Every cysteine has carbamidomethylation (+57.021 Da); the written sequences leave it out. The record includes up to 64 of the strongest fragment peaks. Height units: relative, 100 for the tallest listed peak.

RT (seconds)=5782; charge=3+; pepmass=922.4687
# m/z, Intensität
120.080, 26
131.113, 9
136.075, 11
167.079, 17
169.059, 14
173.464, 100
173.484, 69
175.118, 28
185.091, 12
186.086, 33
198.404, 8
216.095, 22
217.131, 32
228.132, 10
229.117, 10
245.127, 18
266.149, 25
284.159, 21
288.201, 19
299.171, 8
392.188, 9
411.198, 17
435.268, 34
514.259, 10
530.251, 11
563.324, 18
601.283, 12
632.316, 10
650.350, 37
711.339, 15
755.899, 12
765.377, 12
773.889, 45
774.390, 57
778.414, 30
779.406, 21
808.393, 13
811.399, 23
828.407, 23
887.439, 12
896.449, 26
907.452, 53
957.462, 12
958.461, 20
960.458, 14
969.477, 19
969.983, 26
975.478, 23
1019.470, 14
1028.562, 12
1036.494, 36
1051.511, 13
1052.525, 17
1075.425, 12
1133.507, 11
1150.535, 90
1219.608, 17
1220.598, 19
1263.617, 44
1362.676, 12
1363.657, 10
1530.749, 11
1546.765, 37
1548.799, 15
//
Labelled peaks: 175.12 (y1+ +R); 288.20 (y2+ +L); 435.27 (y3+ +F); 563.32 (y4+ +Q); 650.35 (y5+ +S); 778.41 (y6+ +Q); 907.45 (y7+ +E); 1036.49 (y8+ +E); 1150.54 (y9+ +N); 1263.62 (y10+ +L); 632.32 (y10++); 1362.68 (y11+ +V); 1546.77 (y13+ +PS); 773.89 (y13++); 969.48 (y16++ +FPF); 186.09 (b2+ +GQ); 299.17 (b3+ +I); 514.26 (b5+ +NT); 601.28 (b6+ +S); 828.41 (b8+ +QV); 975.48 (b9+ +F); 1219.61 (b11+ +PF); 1019.47 (y8-NH3+); 1133.51 (y9-NH3+); 765.38 (y13-NH3++); 887.44 (y15-NH3++); 960.46 (y16-H2O++); 169.06 (b2-NH3+); 711.34 (b7-H2O+); 811.40 (b8-NH3+); 957.46 (b9-H2O+); 958.46 (b9-NH3+); 167.08 (int. PS-H2O); 185.09 (int. PS); 216.10 (int. NT); 217.13 (int. FP-CO); 228.13 (int. IN); 245.13 (int. FP); 266.15 (int. PSV-H2O); 284.16 (int. PSV); 120.08 (imm F); 774.39 (y13++ iso1); 969.98 (y16++ iso1)
Suggested sequence: GQINTSQVFPFPSVLNEEQSQFLR 0.99
Mods: none
Monoisotopic mass: 2764.3820 Da
Precursor error: +0.8 ppm
Explained intensity: 71%
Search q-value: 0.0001
Residues whose order the peaks leave open: G1-Q2, N4-T5, Q7-V8, P10-F11, P12-S13

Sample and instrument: The sample under study is from Labeo rohita. The sample: material: intestine tissue; treatment: vehicle (PBS injection); time: 48 hours post infection. Cleaved with trypsin. Acquisition: HCD on Orbitrap Fusion.